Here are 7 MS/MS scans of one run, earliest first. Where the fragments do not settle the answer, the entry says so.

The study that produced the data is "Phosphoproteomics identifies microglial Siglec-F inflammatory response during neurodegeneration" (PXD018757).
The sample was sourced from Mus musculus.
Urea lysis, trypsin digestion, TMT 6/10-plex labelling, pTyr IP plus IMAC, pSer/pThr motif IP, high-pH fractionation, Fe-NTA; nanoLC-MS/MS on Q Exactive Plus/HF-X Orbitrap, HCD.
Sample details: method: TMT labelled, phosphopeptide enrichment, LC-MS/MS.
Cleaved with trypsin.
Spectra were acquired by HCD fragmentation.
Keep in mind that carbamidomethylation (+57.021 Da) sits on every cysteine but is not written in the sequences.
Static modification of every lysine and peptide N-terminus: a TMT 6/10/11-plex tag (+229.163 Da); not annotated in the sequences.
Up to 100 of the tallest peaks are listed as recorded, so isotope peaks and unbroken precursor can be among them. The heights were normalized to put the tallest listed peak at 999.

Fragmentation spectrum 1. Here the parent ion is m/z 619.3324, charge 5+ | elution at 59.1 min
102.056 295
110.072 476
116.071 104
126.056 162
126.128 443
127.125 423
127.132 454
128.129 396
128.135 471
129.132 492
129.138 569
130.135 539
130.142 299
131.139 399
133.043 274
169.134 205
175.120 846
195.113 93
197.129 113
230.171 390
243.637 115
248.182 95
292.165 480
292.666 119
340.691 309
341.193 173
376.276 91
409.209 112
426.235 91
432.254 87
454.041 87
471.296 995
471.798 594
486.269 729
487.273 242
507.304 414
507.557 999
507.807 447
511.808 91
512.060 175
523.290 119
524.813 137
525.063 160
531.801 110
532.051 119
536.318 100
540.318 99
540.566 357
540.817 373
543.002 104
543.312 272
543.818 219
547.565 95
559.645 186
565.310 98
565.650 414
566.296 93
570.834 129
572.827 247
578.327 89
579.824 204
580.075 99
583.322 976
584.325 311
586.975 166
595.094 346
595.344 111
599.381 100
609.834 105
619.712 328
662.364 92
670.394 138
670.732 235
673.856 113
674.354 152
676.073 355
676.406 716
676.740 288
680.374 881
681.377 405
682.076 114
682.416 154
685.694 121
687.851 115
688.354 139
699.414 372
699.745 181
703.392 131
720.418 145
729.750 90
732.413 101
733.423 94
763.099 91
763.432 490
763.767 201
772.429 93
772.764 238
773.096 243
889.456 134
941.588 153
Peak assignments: y1 +R at 175.120 | y3^2 +VD at 195.113 | y4 +P at 486.269 | y4^2 at 243.637 | y5 +P at 583.322 | y5^2 at 292.165 | y6 +P at 680.374 | y6^2 at 340.691 | b14^3 at 670.394 | y5-H2O at 565.310 | y5-NH3 at 566.296 | y6-H2O at 662.364 | b5-H3PO4 at 941.588 | b5-H3PO4^2 at 471.296 | internal PPVD at 409.209 | immonium E at 102.056 | immonium C(cam) at 133.043 | tag ion at 230.171 | reporter at 126.128 | reporter at 127.125 | reporter at 127.132 | reporter at 128.129 | reporter at 128.135 | reporter at 129.132 | reporter at 129.138 | reporter at 130.135 | reporter at 130.142 | reporter at 131.139 | y5^2 iso1 at 292.666 | y6^2 iso1 at 341.193 | b5-H3PO4^2 iso1 at 471.798 | y4 iso1 at 487.273 | y5 iso1 at 584.325 | b14^3 iso1 at 670.732 | y6 iso1 at 681.377
Top candidate: SSPKT(ph)PPRRPVPVADCEPPPVDR - fair; or SS(ph)PKTPPRRPVPVADCEPPPVDR - speculative
Same sequence; the site is what is uncertain.
Precursor neutral mass: 3091.626 Da

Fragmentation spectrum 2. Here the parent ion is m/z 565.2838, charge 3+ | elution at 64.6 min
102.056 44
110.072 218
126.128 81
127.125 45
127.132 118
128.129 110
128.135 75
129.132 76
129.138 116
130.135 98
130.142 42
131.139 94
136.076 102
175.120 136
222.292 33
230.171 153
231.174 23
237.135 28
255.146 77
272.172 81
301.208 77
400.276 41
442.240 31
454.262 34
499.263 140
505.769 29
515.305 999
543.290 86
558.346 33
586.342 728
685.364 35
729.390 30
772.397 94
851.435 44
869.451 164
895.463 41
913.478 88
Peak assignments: y1 +R at 175.120 | y2 +P at 272.172 | b1 +A at 301.208 | b2 +V at 400.276 | b3 +D at 515.305 | b4 +A at 586.342 | y2-NH3 at 255.146 | y4-H3PO4 at 442.240 | y5-H3PO4 at 543.290 | y7-H3PO4 at 729.390 | y9-H3PO4 at 913.478 | y10-H3PO4^2 at 505.769 | a4 at 558.346 | tag ion at 230.171 | reporter at 126.128 | reporter at 127.125 | reporter at 127.132 | reporter at 128.129 | reporter at 128.135 | reporter at 129.132 | reporter at 129.138 | reporter at 130.135 | reporter at 130.142 | reporter at 131.139 | tag ion iso1 at 231.174
Top candidate: AVDAPPSSVTST(ph)PR - tentative; or AVDAPPSSVTS(ph)TPR - speculative; or AVDAPPSSVT(ph)STPR - speculative
Same sequence; the site is what is uncertain.
Precursor neutral mass: 1692.830 Da

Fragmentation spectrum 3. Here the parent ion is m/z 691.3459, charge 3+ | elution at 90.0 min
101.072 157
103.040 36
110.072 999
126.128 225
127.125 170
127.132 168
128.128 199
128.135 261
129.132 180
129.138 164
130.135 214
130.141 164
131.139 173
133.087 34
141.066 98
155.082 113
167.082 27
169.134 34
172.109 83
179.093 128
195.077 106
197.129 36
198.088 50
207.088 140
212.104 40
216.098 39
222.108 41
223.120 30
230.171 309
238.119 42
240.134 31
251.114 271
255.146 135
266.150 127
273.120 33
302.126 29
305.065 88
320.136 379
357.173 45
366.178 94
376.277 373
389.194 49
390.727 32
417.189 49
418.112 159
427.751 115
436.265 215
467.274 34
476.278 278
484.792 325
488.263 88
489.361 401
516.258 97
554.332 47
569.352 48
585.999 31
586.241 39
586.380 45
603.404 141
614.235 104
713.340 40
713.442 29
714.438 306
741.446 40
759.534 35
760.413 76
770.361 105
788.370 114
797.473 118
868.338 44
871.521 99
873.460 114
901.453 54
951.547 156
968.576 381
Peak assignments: y1 +K at 376.277 | y2 +I at 489.361 | b7 at 901.453 | tag ion at 230.171 | reporter at 126.128 | reporter at 127.125 | reporter at 127.132 | reporter at 128.128 | reporter at 128.135 | reporter at 129.132 | reporter at 129.138 | reporter at 130.135 | reporter at 130.141 | reporter at 131.139
Top candidate: ATEEPSGTGS(ph)DELIK - speculative; or ATEEPSGT(ph)GSDELIK - speculative; or ATEEPS(ph)GTGSDELIK - speculative
Same sequence; the site is what is uncertain.
Precursor neutral mass: 2071.016 Da

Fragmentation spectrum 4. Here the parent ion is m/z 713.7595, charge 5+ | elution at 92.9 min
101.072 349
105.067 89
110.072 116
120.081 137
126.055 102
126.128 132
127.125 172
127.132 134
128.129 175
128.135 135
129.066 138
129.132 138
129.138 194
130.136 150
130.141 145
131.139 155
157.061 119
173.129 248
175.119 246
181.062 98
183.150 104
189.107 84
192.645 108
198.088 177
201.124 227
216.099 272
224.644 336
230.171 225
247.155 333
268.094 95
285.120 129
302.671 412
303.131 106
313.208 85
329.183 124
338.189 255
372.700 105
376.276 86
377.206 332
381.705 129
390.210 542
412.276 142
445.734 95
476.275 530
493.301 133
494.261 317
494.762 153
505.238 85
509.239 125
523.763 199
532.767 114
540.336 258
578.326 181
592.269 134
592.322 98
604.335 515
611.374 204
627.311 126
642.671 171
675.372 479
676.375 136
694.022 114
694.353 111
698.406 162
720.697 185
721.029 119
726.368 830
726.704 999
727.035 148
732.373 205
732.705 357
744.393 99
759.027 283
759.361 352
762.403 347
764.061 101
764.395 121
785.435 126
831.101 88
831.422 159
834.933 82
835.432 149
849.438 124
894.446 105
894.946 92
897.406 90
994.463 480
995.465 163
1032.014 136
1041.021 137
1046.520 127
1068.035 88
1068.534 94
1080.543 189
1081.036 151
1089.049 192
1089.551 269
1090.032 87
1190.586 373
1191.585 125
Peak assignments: y1 +R at 175.119 | y3 +QS at 390.210 | y4 +D at 505.238 | y5 +S at 592.269 | y8 +SAF at 897.406 | y9 +P at 994.463 | y11 +PV at 1190.586 | y20^3 at 759.027 | b1 +M(ox) at 377.206 | b2 +V at 476.275 | b3 +Q at 604.335 | b4 +A at 675.372 | b5 +S at 762.403 | b6 +S at 849.438 | y15-H3PO4^2 at 834.933 | y20-H3PO4^2 at 1089.049 | b2-CH4SO at 412.276 | b3-CH4SO at 540.336 | b4-CH4SO at 611.374 | b5-CH4SO at 698.406 | b5-H2O at 744.393 | b6-CH4SO at 785.435 | b6-H2O at 831.422 | b8-H2O at 1046.520 | internal SSQ-H2O at 285.120 | internal SSQ at 303.131 | internal QSL at 329.183 | internal PPAQD at 509.239 | immonium Q at 101.072 | immonium F at 120.081 | tag ion at 230.171 | reporter at 126.128 | reporter at 127.125 | reporter at 127.132 | reporter at 128.129 | reporter at 128.135 | reporter at 129.132 | reporter at 129.138 | reporter at 130.136 | reporter at 130.141 | reporter at 131.139 | b4 iso1 at 676.375 | y20^3 iso1 at 759.361 | y15-H3PO4^2 iso1 at 835.432 | y9 iso1 at 995.465 | y20-H3PO4^2 iso1 at 1089.551 | y11 iso1 at 1191.585
Top candidate: M(ox)VQASSQSLLPPAQDRPRS(ph)PVPSAFSDQSR - firm
Calculated monoisotopic mass: 3563.7395 Da; Precursor neutral mass: 3563.761 Da; Stretches of unproven order: Q7-L10, P11-S19, P20-V21, S23-F25, Q28-S29

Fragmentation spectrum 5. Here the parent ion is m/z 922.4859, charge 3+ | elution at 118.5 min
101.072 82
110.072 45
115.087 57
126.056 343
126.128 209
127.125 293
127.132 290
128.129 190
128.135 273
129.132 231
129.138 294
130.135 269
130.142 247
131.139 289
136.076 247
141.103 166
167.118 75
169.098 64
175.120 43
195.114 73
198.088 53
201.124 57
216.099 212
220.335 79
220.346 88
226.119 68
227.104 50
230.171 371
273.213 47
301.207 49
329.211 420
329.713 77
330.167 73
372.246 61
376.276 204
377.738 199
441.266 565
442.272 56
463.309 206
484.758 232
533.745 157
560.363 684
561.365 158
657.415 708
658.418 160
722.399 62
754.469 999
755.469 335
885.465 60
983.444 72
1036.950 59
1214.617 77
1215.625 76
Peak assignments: y1 +K at 376.276 | y2 +S at 463.309 | y3 +P at 560.363 | y4 +P at 657.415 | y4^2 at 329.211 | y5 +P at 754.469 | y5^2 at 377.738 | b1 +A at 301.207 | b2 +A at 372.246 | b7 at 983.444 | b3-H3PO4 at 441.266 | b6-H3PO4 at 722.399 | b7-H3PO4 at 885.465 | b10-H3PO4 at 1214.617 | a1 at 273.213 | internal AP-CO at 141.103 | internal PP-CO at 167.118 | internal AP at 169.098 | internal PP at 195.114 | internal SQ-H2O at 198.088 | internal SQ at 216.099 | internal TLD at 330.167 | immonium Q at 101.072 | immonium Y at 136.076 | tag ion at 230.171 | reporter at 126.128 | reporter at 127.125 | reporter at 127.132 | reporter at 128.129 | reporter at 128.135 | reporter at 129.132 | reporter at 129.138 | reporter at 130.135 | reporter at 130.142 | reporter at 131.139 | y4^2 iso1 at 329.713 | b3-H3PO4 iso1 at 442.272 | y3 iso1 at 561.365 | y4 iso1 at 658.418 | y5 iso1 at 755.469 | b10-H3PO4 iso1 at 1215.625
Top candidate: AAS(ph)PPSYTLDLGESQLAPPPSK picked at isotope +1 - good
Calculated monoisotopic mass: 2763.4138 Da; Precursor neutral mass: 2764.436 Da (M+1 peak); Stretches of unproven order: S3-Y7, T8-A17

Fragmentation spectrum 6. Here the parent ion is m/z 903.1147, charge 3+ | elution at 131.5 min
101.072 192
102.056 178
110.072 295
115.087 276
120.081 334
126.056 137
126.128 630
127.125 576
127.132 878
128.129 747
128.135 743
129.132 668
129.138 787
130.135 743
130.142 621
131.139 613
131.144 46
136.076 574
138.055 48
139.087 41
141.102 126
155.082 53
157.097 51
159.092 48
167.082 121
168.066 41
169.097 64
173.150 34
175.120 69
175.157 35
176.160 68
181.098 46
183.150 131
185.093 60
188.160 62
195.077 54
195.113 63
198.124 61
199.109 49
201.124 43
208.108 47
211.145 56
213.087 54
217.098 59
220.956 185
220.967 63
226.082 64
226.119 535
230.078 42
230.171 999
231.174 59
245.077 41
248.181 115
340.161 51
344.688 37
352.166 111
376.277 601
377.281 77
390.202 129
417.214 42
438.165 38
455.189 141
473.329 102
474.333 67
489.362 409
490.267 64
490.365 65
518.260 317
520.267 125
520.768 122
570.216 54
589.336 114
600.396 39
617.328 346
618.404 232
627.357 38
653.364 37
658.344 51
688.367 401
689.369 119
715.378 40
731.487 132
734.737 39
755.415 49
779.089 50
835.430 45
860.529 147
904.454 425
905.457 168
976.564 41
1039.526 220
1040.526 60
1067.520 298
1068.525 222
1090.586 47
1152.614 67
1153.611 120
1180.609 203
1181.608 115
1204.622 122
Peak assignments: y1 +K at 376.277 | y2 +L at 489.362 | y3 +E at 618.404 | y4 +L at 731.487 | y5 +E at 860.529 | y7 +DD at 1090.586 | y8 +N at 1204.622 | y10^2 +PQ at 715.378 | b1 +C at 390.202 | b2 +Q at 518.260 | b3 +V at 617.328 | b4 +A at 688.367 | b5 +F at 835.430 | y3-H2O at 600.396 | b7-H3PO4 at 1067.520 | b8-H3PO4 at 1180.609 | a2 at 490.267 | a3 at 589.336 | internal LP-CO at 183.150 | internal PQ-CO at 198.124 | internal LP at 211.145 | internal PQ at 226.119 | internal ND at 230.078 | internal DE at 245.077 | internal PQN at 340.161 | internal PQND at 455.189 | internal PQNDD at 570.216 | immonium Q at 101.072 | immonium E at 102.056 | immonium F at 120.081 | immonium Y at 136.076 | tag ion at 230.171 | reporter at 126.128 | reporter at 127.125 | reporter at 127.132 | reporter at 128.129 | reporter at 128.135 | reporter at 129.132 | reporter at 129.138 | reporter at 130.135 | reporter at 130.142 | reporter at 131.139 | reporter at 131.144 | tag ion iso1 at 231.174 | y1 iso1 at 377.281 | y2 iso1 at 490.365 | b4 iso1 at 689.369 | b7-H3PO4 iso1 at 1068.525 | b8-H3PO4 iso1 at 1181.608
Top candidate: CQVAFS(ph)YLPQNDDELELK - firm
Calculated monoisotopic mass: 2706.3018 Da; Precursor neutral mass: 2706.322 Da; Stretches of unproven order: S6-L8, P9-Q10

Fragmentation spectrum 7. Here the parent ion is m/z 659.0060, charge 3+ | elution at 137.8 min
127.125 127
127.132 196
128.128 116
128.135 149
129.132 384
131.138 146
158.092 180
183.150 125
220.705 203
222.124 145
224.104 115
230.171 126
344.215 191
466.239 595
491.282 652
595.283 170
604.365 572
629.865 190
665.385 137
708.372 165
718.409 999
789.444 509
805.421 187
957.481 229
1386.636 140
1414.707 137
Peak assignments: y3 +YQR at 466.239 | y4 +E at 595.283 | y5 +I at 708.372 | y6 +P at 805.421 | b1 +N at 344.215 | b2 +F at 491.282 | b3 +L at 604.365 | b4 +N at 718.409 | b5 +A at 789.444 | y1-NH3 at 158.092 | tag ion at 230.171 | reporter at 127.125 | reporter at 127.132 | reporter at 128.128 | reporter at 128.135 | reporter at 129.132 | reporter at 131.138
Top candidate: NFLNALTS(ph)PIEYQR - good; or NFLNALT(ph)SPIEYQR - speculative
Same sequence; the site is what is uncertain.
Calculated monoisotopic mass: 1973.9815 Da; Precursor neutral mass: 1973.996 Da; Stretches of unproven order: L6-S8, Y12-R14